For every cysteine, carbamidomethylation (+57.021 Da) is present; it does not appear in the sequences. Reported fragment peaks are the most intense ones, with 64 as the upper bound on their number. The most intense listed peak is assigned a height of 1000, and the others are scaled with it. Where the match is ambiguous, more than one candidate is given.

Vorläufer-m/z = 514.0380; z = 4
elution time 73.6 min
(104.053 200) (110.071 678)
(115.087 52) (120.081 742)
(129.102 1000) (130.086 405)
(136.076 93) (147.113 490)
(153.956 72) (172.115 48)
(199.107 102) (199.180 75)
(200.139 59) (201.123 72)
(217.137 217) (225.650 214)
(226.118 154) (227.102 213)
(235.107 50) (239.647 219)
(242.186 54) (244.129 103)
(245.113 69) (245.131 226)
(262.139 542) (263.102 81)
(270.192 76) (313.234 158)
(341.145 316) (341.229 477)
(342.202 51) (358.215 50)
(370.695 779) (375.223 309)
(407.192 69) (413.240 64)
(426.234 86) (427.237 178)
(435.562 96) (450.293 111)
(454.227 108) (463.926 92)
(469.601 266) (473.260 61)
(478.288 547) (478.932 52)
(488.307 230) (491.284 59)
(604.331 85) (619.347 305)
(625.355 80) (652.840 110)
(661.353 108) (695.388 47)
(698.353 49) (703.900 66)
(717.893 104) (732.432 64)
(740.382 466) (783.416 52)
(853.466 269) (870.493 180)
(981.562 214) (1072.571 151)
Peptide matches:
- RIAHFDLKPENIMLLDK [99%]
Modified residues: none | Elemental formula: C93H153N25O25S | Theoretical neutral mass: 2052.1190 Da | Precursor error: +1.9 ppm | Intensity explained: 85% | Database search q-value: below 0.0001 | Protein match: Death-associated protein kinase 3 (Dapk3, O54784) | Protein positions: 134-150 | Order not fixed by the main ion series: R1-I2, P9-E10
Fragment assignments: 147.113 y1, 262.139 y2, 375.223 y3, 488.307 y4, 619.347 y5, 732.432 y6, 1072.571 y9, 270.192 b2, 341.229 b3, 478.288 b4, 239.647 b4^2, 625.355 b5, 740.382 b6, 370.695 b6^2, 853.466 b7, 427.237 b7^2, 981.562 b8, 491.284 b8^2, 604.331 b10^2, 661.353 b11^2, 717.893 b12^2, 478.932 b12^3, 783.416 b13^2, 129.102 y1-H2O, 130.086 y1-NH3, 244.129 y2-H2O, 245.113 y2-NH3, 652.840 b11-NH3^2, 313.234 a3, 450.293 a4, 199.107 int. PE-CO, 217.137 int. IM-CO, 227.102 int. PE, 235.107 int. FD-CO, 242.186 int. LK, 245.131 int. IM, 263.102 int. FD, 341.145 int. PEN, 342.202 int. LLD, 358.215 int. IML, 454.227 int. PENI, 698.353 int. PENIML, 104.053 Imm-M, 110.071 Imm-H, 120.081 Imm-F

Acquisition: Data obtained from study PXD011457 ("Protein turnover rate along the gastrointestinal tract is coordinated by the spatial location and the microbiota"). Sample species: Mus musculus. Conditions of this sample: fraction: SAX fraction pH 3. Enzymatic digestion was performed using trypsin. MS/MS fragmentation: HCD.